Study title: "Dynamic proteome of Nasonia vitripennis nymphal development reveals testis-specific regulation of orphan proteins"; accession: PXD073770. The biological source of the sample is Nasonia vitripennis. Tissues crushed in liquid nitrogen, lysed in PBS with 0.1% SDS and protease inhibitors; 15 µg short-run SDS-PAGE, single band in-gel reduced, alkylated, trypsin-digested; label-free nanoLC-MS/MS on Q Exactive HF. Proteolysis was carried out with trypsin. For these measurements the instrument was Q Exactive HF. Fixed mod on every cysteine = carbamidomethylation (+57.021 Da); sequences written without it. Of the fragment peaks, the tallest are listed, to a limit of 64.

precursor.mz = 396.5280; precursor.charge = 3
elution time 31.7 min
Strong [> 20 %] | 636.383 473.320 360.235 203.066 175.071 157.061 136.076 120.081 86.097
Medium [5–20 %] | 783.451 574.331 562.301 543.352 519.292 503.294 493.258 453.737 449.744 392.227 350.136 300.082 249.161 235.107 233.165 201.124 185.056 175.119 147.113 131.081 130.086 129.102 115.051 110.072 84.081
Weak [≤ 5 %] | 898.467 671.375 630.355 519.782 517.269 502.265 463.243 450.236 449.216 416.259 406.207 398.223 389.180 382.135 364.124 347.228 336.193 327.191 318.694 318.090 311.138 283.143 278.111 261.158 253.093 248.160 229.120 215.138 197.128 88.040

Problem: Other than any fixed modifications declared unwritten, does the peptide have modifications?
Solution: None.

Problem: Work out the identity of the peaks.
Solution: imm(K-NH3) = 84.081 | imm(L/I) = 86.097 | imm(D) = 88.040 | imm(F) = 120.081 | imm(Y) = 136.076 | a2 = 175.071 | y1 = 175.119 | b2-H2O = 185.056 | b2 = 203.066 | internal FY-CO = 283.143 | internal DSD-H2O = 300.082 | internal FY = 311.138 | internal DSD = 318.090 | y5²⁺ = 318.694 | internal SDF = 350.136 | y3 = 360.235 | y6²⁺ = 392.227 | y7²⁺ = 449.744 | y4 = 473.320 | y8²⁺ = 493.258 | y5 = 636.383 | y6 = 783.451

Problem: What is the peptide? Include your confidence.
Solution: SDSDFYIGKR
How sure: 0.99

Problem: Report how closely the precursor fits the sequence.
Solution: The calculated m/z is 396.5279, so the error is +0.3 ppm.